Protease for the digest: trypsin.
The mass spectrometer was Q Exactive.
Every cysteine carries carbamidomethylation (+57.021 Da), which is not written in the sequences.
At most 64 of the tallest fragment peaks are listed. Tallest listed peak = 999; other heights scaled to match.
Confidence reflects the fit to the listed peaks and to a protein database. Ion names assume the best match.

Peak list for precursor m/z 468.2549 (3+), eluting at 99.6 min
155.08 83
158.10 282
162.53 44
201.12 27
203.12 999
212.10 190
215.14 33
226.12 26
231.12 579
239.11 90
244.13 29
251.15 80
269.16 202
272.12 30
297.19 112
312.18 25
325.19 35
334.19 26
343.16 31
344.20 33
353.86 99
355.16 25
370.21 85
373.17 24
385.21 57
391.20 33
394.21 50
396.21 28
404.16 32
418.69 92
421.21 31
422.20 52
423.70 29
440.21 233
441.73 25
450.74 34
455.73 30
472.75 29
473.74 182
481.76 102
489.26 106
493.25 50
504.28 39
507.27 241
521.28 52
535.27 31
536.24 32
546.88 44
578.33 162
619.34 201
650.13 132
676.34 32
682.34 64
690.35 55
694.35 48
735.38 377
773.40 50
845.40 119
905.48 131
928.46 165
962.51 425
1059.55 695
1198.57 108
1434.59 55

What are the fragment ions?
155.08 [PG internal]; 203.12 [a2]; 212.10 [PGG internal]; 231.12 [b2]; 239.11 [HT internal]; 251.15 [y2-H2O]; 269.16 [y2]; 325.19 [IPGG internal]; 343.16 [GGID internal]; 344.20 [b3]; 353.86 [y10+++]; 370.21 [y3]; 440.21 [PGGID internal]; 472.75 [y9-H2O++]; 481.76 [y9++]; 489.26 [y4-H2O]; 507.27 [y4]; 521.28 [y10-H2O++]; 735.38 [y6]; 905.48 [y8]; 962.51 [y9]; 1059.55 [y10]

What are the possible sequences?
MVIPGGIDIHTHL
Chance of being right: 99%